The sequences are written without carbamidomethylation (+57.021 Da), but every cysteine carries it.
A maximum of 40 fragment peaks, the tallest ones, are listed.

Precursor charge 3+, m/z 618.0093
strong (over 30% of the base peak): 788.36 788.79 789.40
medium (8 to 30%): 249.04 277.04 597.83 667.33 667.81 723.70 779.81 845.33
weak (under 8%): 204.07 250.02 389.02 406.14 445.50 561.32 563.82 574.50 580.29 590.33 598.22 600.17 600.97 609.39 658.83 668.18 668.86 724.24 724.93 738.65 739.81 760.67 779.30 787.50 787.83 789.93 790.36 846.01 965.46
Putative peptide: YIELPDAYKSVIEALK
Assignment confidence: probable
Mods: none
Share of listed intensity explained: 42%
Cleavages seen: 6 of 15
Organism: Escherichia coli
Precursor neutral mass: 1851.006 Da
Residues whose order the peaks leave open: P5-D6, A7-Y8, K9-K16
Identified fragments:
249.04  a2
277.04  b2
406.14  b3
561.32  y10++
598.22  b5-H2O
667.81  y12++
723.70  y13++
779.81  y14-H2O++ or y14-NH3++
788.79  y14++
845.33  y15++
965.46  b8

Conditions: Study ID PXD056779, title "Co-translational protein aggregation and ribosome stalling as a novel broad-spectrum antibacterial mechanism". The sample originates from Escherichia coli. Recorded for this sample: material: cells. Proteins were cut into peptides with trypsin. For these measurements the instrument was LTQ Orbitrap Elite. Expect fragment mass errors of up to 0.5 m/z.